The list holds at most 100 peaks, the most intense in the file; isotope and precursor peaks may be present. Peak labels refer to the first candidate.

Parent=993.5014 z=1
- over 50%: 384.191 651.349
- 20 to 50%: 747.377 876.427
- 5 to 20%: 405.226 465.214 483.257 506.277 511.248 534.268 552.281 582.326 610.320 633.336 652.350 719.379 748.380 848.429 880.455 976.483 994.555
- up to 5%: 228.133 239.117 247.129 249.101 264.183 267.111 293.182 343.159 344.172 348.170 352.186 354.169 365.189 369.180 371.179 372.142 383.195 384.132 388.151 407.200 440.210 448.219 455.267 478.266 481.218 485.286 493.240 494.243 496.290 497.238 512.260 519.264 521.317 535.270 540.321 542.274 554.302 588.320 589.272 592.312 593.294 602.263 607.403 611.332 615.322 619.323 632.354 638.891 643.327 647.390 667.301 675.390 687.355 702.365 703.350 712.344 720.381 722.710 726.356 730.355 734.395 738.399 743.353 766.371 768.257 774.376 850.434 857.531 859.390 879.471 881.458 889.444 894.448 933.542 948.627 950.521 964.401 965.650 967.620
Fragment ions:
228.13  b_2
239.12  internal HE-CO
247.13  y_2
249.10  internal HE-H2O
267.11  internal HE
343.16  b_3
383.20  internal DPAV
384.19  y_3
405.23  internal PAVH
440.21  b_4
483.26  y_4
493.24  b_5-H2O
511.25  b_5
512.26  b_5 isotope
534.27  internal PAVHE
535.27  internal PAVHE isotope
554.30  y_5
582.33  a_6
592.31  b_6-H2O
593.29  b_6-NH3
610.32  b_6
611.33  b_6 isotope
633.34  y_6-H2O
651.35  y_6
652.35  y_6 isotope
719.38  a_7
720.38  a_7 isotope
730.36  b_7-NH3
747.38  b_7
748.38  b_7 isotope
766.37  y_7
848.43  a_8
859.39  b_8-NH3
876.43  b_8
879.47  y_8
976.48  precursor-NH3
Best match: NLDPAVHEV
Chance of being right: 0.99
Matched intensity: 72%
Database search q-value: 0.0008
Taxon: Homo sapiens
Neutral mass: 992.494 Da
Order taken from the database: none

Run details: Biological source: Homo sapiens. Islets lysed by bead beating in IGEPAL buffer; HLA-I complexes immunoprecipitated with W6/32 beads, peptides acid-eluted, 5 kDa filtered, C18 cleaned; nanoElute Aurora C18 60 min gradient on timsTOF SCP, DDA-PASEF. Experimental condition: material: pancreatic islets; clinical group: non-diabetic donor; treatment: none (untreated); extract: HLA class I-bound peptides (W6/32 immunoprecipitation). Protease digestion: not performed. MS used: timsTOF SCP.